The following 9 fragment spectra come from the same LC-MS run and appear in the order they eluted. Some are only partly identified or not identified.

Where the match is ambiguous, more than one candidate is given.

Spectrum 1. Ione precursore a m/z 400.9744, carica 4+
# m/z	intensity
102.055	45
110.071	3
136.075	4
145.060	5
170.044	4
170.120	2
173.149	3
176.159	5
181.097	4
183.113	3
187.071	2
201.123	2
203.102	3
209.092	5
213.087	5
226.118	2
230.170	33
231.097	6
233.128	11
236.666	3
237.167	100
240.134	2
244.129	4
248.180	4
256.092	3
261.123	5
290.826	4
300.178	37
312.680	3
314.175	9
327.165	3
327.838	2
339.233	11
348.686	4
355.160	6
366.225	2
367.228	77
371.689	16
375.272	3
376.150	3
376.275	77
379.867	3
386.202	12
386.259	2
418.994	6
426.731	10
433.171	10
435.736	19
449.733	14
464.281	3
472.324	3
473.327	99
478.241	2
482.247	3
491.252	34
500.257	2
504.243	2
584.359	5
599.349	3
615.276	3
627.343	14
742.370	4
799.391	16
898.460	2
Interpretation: (+229.16)-HPYN(+0.98)GVTEPK(+229.16)
Estimated probability: 99%
Calculated mass: 1599.8663 Da; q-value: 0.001; Precursor neutral mass: 1599.868 Da; Order taken from the database: none
Annotated peaks: Imm-E 102.055, Imm-H 110.071, Imm-Y 136.075, int(VT-H2O) 183.113, int(VT) 201.123, int(TE-CO) 203.102, int(TE-H2O) 213.087, intact tag 230.170, int(TE) 231.097, int(PY-CO) 233.128, y2++ 237.167, int(PY) 261.123, b3++ 314.175, a1 339.233, b1 367.228, b4++ 371.689, int(PYN(+0.98)) 376.150, y1 376.275, int(PYN(+0.98)G) 433.171, b6++ 449.733, b2 464.281, y2 473.327, b7-H2O++ 491.252, b7++ 500.257, y3-H2O 584.359, a3 599.349, b3 627.343, b4 742.370, b5 799.391, b6 898.460

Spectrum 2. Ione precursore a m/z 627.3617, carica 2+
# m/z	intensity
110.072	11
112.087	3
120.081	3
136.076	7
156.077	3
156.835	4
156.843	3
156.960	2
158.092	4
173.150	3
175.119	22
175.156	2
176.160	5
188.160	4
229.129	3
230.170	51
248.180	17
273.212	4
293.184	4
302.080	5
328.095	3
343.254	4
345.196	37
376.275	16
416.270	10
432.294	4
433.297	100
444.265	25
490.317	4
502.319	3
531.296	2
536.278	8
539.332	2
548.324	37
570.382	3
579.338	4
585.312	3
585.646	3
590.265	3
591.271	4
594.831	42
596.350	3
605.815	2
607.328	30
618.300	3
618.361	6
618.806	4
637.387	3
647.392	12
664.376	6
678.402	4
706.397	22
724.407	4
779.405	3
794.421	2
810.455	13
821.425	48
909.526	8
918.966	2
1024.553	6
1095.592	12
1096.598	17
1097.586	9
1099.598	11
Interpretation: (+229.16)-DVYVN(+0.98)GK(+229.16)
Estimated probability: 99%
Calculated mass: 1252.7069 Da; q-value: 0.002; Precursor neutral mass: 1252.709 Da; Order taken from the database: none
Annotated peaks: Imm-Y 136.076, intact tag 230.170, b1 345.196, y1 376.275, a2 416.270, y2 433.297, b2 444.265, y3-NH3 531.296, y3 548.324, a3 579.338, b3 607.328, y4 647.392, a4 678.402, b4 706.397, y5 810.455, b5 821.425, y6 909.526

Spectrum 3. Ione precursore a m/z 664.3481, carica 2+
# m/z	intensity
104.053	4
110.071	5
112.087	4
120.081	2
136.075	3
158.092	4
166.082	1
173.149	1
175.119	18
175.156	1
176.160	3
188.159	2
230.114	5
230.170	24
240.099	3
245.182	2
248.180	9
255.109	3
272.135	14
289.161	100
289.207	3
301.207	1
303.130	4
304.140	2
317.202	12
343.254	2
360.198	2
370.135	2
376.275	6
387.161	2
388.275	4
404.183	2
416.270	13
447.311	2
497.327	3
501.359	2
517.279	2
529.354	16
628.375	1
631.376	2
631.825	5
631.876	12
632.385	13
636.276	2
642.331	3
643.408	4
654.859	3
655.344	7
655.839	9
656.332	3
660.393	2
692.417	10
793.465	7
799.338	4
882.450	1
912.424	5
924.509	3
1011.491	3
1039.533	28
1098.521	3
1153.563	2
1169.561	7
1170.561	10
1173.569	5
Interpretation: (+229.16)-SVLYTMDNR
Estimated probability: 99%
Calculated mass: 1326.6805 Da; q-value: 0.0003; Precursor neutral mass: 1326.682 Da; Order taken from the database: none
Annotated peaks: Imm-M 104.053, Imm-R-NH3 112.087, Imm-Y 136.075, y1-NH3 158.092, y1 175.119, intact tag 230.170, y2-NH3 272.135, y2 289.161, a1 289.207, b1 317.202, y3-NH3 387.161, a2 388.275, b2 416.270, a3 501.359, b3 529.354, y5 636.276, precursor-H2O++ 655.344, precursor-NH3++ 655.839, b4 692.417, b5 793.465, y6 799.338, y7 912.424, b6 924.509, y8 1011.491, b7 1039.533

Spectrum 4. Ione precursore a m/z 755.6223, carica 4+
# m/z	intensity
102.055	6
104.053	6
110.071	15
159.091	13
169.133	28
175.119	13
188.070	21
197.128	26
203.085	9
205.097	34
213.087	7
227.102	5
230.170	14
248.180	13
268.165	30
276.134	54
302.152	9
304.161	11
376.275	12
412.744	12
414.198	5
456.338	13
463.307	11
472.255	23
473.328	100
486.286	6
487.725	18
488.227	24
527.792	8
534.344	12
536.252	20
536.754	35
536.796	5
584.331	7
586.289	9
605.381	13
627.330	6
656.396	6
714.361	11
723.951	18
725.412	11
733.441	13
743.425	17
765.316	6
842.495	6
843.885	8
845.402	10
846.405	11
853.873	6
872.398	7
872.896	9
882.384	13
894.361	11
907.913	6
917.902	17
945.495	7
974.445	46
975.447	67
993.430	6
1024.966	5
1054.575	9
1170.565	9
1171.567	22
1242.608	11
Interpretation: unidentified
Precursor neutral mass: 3018.460 Da

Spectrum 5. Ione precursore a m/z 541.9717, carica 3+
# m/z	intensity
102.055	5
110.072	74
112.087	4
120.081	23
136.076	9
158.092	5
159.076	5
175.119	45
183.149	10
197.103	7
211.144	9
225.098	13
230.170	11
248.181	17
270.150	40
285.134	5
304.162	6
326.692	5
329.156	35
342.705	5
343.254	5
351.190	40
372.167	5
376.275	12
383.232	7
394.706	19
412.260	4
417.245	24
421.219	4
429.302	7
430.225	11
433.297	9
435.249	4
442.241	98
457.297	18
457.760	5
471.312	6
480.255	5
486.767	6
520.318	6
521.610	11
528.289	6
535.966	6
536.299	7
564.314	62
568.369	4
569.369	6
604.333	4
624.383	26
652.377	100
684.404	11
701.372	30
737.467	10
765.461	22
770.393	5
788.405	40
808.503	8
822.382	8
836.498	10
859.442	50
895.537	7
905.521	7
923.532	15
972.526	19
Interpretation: RGDIPLLASHFLER
Estimated probability: 99%
Calculated mass: 1622.8893 Da; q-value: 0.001; Precursor neutral mass: 1622.893 Da; Order taken from the database: R1-D3
Annotated peaks: Imm-E 102.055, Imm-H 110.072, Imm-R-NH3 112.087, Imm-F 120.081, y1-NH3 158.092, int(AS) 159.076, y1 175.119, int(IP-CO) 183.149, b2-NH3 197.103, int(IP) 211.144, int(SH) 225.098, b5++ 270.150, int(HF) 285.134, y2 304.162, b6++ 326.692, b3 329.156, y5++ 351.190, int(SHF) 372.167, b7++ 383.232, y6++ 394.706, y3 417.245, y7-H2O++ 421.219, y7++ 430.225, b4 442.241, y8++ 486.767, precursor-H2O+++ 535.966, precursor-NH3+++ 536.299, y4 564.314, b11++ 604.333, a6 624.383, b6 652.377, y5 701.372, a7 737.467, b7 765.461, y6-H2O 770.393, y6 788.405, a8 808.503, b8 836.498, y7 859.442, a9 895.537, b9-H2O 905.521, b9 923.532, y8 972.526

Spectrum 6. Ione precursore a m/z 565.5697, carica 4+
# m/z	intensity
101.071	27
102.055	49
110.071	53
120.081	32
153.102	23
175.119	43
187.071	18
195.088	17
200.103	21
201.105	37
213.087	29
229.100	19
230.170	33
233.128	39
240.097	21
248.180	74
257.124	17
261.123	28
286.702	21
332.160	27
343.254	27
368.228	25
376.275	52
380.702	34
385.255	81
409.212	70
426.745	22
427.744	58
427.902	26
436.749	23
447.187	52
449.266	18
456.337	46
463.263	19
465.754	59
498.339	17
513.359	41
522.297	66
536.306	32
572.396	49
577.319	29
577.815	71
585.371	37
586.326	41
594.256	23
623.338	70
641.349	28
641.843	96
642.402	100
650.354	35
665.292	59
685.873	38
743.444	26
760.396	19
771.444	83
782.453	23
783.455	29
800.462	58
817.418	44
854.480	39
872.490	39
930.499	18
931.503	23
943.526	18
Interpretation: unidentified
Precursor neutral mass: 2258.250 Da

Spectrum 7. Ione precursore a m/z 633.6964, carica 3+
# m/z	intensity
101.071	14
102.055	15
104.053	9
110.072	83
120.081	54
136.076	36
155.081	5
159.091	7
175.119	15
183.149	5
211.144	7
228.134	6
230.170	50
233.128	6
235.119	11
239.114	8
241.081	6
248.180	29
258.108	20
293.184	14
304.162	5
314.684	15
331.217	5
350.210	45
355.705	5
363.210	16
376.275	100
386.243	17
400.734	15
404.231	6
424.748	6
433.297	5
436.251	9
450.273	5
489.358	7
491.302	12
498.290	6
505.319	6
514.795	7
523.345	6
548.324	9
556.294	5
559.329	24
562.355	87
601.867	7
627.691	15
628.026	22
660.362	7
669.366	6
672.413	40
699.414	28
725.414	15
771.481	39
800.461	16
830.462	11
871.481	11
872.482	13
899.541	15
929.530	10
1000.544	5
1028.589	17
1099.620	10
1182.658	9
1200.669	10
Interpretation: (+229.16)-TLDLVQEATHWK(+229.16)
Estimated probability: 99%
Calculated mass: 1898.0667 Da; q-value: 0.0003; Precursor neutral mass: 1898.067 Da; Order taken from the database: L2-D3
Annotated peaks: Imm-Q 101.071, Imm-E 102.055, Imm-H 110.072, Imm-W 159.091, int(VQ) 228.134, intact tag 230.170, int(TH) 239.114, int(QE) 258.108, b1 331.217, y3++ 350.210, y1 376.275, y4++ 400.734, y5++ 436.251, y7-NH3++ 556.294, b3 559.329, y2 562.355, precursor-H2O+++ 627.691, precursor-NH3+++ 628.026, b10-H2O++ 660.362, b10++ 669.366, b4 672.413, y3 699.414, b5 771.481, y4 800.461, b6 899.541, y6 1000.544, b7 1028.589, b8 1099.620, b9-H2O 1182.658, b9 1200.669

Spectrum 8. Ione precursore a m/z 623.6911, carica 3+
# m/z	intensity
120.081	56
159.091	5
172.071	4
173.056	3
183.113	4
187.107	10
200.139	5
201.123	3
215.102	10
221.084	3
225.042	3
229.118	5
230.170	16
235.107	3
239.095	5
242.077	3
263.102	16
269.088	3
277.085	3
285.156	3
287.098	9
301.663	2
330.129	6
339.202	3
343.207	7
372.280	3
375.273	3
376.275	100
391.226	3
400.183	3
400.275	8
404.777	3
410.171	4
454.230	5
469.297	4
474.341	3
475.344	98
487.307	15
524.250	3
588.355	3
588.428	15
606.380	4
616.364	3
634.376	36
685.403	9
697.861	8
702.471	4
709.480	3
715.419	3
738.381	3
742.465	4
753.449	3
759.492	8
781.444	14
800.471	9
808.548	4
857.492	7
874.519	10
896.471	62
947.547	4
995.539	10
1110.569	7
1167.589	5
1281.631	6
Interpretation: (+229.16)-GISFFDVDGNLVK(+229.16)
Estimated probability: 99%
Calculated mass: 1868.0449 Da; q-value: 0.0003; Precursor neutral mass: 1868.051 Da; Order taken from the database: G1-I2
Annotated peaks: Imm-F 120.081, int(GN) 172.071, int(DG) 173.056, int(IS-H2O) 183.113, int(DV-CO) 187.107, int(IS) 201.123, int(DV) 215.102, intact tag 230.170, int(SF) 235.107, int(FD) 263.102, int(GNL) 285.156, int(DGN) 287.098, int(DVD) 330.129, a2 372.280, y1 376.275, int(DGNL) 400.183, b2 400.275, int(FFD) 410.171, b3-H2O 469.297, y2 475.344, b3 487.307, y3 588.428, a4 606.380, b4-H2O 616.364, b4 634.376, y4 702.471, y5-NH3 742.465, a5 753.449, y5 759.492, b5 781.444, y6-NH3 857.492, y6 874.519, b6 896.471, b7 995.539, b8 1110.569, b9 1167.589, b10 1281.631

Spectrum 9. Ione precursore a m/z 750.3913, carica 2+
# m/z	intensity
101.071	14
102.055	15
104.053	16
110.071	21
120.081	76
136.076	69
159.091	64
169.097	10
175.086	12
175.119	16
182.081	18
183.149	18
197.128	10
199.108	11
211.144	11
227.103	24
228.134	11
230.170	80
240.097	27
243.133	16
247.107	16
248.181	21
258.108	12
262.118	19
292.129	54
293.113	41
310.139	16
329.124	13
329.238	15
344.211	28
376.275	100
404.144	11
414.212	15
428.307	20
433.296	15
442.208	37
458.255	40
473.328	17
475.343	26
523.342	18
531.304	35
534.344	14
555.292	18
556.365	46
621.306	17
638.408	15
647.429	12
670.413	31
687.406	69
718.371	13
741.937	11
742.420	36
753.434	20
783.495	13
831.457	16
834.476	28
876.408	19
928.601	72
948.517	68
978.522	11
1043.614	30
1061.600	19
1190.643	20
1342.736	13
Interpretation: (+229.16)-VVQMFNLEQY
Estimated probability: 99%
Calculated mass: 1498.7693 Da; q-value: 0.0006; Precursor neutral mass: 1498.768 Da; Order taken from the database: none
Annotated peaks: Imm-Q 101.071, Imm-E 102.055, Imm-M 104.053, Imm-F 120.081, Imm-Y 136.076, y1 182.081, intact tag 230.170, y2-H2O 292.129, y2-NH3 293.113, y2 310.139, b1 329.238, b2 428.307, b3 556.365, b4 687.406, b5 834.476, b6 948.517, b7 1061.600, b8 1190.643

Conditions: The sample comes from Oceanidesulfovibrio marinus. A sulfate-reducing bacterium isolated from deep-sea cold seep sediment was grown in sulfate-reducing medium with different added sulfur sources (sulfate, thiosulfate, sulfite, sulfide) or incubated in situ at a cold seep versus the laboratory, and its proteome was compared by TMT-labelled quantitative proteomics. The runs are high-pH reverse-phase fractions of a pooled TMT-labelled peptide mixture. Digested with trypsin. The peptide ions were fragmented by HCD; the mass spectrometer was Q Exactive Plus.